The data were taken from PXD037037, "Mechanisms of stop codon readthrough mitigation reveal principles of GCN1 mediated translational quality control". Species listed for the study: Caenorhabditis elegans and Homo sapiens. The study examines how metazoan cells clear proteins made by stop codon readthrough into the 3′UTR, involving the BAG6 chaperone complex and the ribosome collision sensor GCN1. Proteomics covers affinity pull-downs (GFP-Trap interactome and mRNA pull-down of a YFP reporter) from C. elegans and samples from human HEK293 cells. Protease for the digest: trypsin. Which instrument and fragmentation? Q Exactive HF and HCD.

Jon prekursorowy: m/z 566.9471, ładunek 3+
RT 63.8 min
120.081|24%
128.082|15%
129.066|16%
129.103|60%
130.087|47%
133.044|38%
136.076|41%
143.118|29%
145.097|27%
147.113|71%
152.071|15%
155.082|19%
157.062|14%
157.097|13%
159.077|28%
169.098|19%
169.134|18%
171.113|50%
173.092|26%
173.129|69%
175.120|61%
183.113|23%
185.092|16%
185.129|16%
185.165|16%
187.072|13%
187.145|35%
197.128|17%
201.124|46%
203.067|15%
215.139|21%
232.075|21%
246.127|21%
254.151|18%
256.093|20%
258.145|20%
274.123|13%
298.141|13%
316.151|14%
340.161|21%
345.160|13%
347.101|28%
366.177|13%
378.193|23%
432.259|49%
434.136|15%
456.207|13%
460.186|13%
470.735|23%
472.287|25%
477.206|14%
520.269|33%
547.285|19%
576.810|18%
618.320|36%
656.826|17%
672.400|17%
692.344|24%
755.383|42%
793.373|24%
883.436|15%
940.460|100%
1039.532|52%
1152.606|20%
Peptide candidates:
1. ISDAC(cam)LVGQHADASVR, probability 99%
Formula: C69H115N23O25S; Calculated monoisotopic mass: 1697.8155 Da; Share of listed intensity explained: 60%; Bond coverage: 13 of 15; From protein: BIG2 domain-containing protein (npp-12, P91495); Order taken from the database: A13-V15
Ion assignments: 940.460 -> y9, 173.129 -> a2, 175.120 -> y1, 129.103 -> int(VG-CO), 1039.532 -> y10, 432.259 -> y4, 201.124 -> b2, 755.383 -> y7, 133.044 -> Imm-C(cam), 618.320 -> y6, 520.269 -> y10++, 159.077 -> int(AS), 347.101 -> int(DAC(cam)), 793.373 -> y15++, 692.344 -> y13++, 470.735 -> y9++, 183.113 -> b2-H2O, 378.193 -> y7++, 246.127 -> int(C(cam)L-CO), 232.075 -> int(AC(cam)), 258.145 -> int(ASV), 1152.606 -> y11, 547.285 -> y5, 576.810 -> y11++, 656.826 -> y12++, 203.067 -> int(SD), 434.136 -> int(SDAC(cam)), 883.436 -> y8, 316.151 -> b3, 345.160 -> int(AC(cam)L), 274.123 -> int(C(cam)L), 298.141 -> b3-H2O, 157.097 -> int(VG), 187.072 -> int(DA), 460.186 -> int(DAC(cam)L)